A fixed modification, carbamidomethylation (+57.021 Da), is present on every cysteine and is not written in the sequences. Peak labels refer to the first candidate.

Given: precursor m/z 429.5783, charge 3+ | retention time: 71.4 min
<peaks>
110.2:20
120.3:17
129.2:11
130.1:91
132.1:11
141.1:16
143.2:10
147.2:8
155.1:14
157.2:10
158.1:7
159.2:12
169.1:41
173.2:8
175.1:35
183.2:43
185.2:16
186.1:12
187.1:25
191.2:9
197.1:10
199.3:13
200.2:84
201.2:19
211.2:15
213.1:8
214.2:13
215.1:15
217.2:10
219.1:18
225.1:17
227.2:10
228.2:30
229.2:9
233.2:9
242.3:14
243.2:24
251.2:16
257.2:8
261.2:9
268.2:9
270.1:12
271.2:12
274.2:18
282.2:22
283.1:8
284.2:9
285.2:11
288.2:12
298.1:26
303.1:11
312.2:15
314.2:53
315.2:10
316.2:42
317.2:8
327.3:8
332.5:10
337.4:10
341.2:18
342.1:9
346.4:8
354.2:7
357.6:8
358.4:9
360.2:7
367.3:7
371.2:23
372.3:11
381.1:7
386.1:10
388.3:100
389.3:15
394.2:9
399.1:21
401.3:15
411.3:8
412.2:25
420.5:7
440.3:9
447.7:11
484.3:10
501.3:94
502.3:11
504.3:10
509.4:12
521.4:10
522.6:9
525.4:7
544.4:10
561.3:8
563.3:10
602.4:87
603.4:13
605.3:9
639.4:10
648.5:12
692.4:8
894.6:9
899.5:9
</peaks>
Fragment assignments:
  175.1 y1
  274.2 y2
  388.3 y3
  501.3 y4
  602.4 y5
  228.2 b2
  285.2 b3
  899.5 b8
  371.2 y3-NH3
  484.3 y4-NH3
  200.2 a2
  257.2 a3 or y2-NH3
  159.2 W immonium
  389.3 y3 M+1
  502.3 y4 M+1
  603.4 y5 M+1
Leading candidate: NLGLTWTLNVR - 99%
Formula: C58H95N17O16 | Calculated mass: 1285.7143 Da | Intensity explained: 32% | Source protein: Putative major capsid protein (SPN3US_0075, G5DEG8) | Species: Salmonella phage | Neutral mass: 1285.713 Da | Order taken from the database: N1-L2, L4-W6

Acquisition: organism=Salmonella phage SPN3US. Sample details: material: cells; medium: M9CA medium with glucose. Protein digestion was performed with trypsin. MS/MS acquired on Orbitrap Fusion Lumos. Expect fragment mass errors of up to 0.5 m/z.